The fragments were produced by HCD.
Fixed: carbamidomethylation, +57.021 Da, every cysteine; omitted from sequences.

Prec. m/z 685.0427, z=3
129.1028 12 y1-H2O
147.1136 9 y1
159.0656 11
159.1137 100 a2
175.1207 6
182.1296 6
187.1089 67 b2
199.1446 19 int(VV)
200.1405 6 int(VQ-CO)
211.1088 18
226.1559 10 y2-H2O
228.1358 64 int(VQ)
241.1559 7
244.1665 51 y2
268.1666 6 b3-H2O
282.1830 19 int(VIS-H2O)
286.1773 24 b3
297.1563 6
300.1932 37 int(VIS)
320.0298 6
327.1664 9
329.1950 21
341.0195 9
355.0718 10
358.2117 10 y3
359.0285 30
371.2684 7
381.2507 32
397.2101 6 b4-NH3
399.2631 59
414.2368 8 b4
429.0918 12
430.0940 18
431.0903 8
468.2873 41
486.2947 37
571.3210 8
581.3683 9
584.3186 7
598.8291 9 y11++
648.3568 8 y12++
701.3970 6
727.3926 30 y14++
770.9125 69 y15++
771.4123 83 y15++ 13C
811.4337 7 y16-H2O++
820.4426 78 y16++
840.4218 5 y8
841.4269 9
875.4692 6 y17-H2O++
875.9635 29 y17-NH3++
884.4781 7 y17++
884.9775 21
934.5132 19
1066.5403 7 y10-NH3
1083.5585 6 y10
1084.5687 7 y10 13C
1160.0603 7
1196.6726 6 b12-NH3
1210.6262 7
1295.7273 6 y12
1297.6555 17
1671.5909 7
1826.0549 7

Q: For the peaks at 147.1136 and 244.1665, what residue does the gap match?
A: The peaks are 97.0529 apart, matching proline (P) with residue mass 97.0528.

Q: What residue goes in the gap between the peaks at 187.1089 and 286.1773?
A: Difference 99.0684, in line with valine (V) (residue mass 99.0684).

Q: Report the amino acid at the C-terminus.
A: Lysine (K)

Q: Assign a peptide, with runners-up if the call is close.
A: SVVQVSGTVISRPAGQENPK
Conf.: 0.99

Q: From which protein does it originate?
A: Aspartate--tRNA ligase, mitochondrial (DARS2, Q6PI48), residues 114 to 133.

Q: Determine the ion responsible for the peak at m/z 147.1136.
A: Ion y1 is the peak at m/z 147.1136: the last residue (K), charge 1+.

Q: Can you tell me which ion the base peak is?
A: m/z 159.1137 = a2; the first 2 residues (SV), charge 1+, minus CO.